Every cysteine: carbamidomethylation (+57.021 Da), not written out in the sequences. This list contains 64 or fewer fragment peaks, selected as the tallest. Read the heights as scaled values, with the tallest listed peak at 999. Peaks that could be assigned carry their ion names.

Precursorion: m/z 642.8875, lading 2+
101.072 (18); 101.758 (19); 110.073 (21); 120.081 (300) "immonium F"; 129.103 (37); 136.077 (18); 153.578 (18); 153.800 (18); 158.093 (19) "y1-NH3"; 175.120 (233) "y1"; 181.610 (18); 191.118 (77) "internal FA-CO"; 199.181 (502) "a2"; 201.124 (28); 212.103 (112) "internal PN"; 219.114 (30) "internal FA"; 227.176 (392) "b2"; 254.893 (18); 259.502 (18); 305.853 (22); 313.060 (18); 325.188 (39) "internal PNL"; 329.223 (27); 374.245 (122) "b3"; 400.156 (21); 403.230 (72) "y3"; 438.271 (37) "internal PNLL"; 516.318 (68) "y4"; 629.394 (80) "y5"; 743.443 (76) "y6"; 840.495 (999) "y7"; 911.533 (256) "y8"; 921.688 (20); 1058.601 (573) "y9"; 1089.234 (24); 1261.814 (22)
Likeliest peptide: LLFAPNLLLDR
Posterior probability: 99%
Mods: none | Molecular formula: C61H101N15O15 | Mass error: +0.2 ppm | Explained intensity: 91% | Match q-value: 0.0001 | Precursor neutral mass: 1283.760 Da | Stretches of unproven order: L9-D10

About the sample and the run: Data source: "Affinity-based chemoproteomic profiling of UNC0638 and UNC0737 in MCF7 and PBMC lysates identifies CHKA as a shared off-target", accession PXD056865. Organism(s): Homo sapiens. Sample conditions: strain: MCF7; material: whole cell lysate; extract: affinity pull-down on immobilised UNC0965 (biotinylated UNC0638). Digest: trypsin. The data come from Q Exactive. Processing: isotope clusters collapsed and converted to charge 1; other peaks left as measured.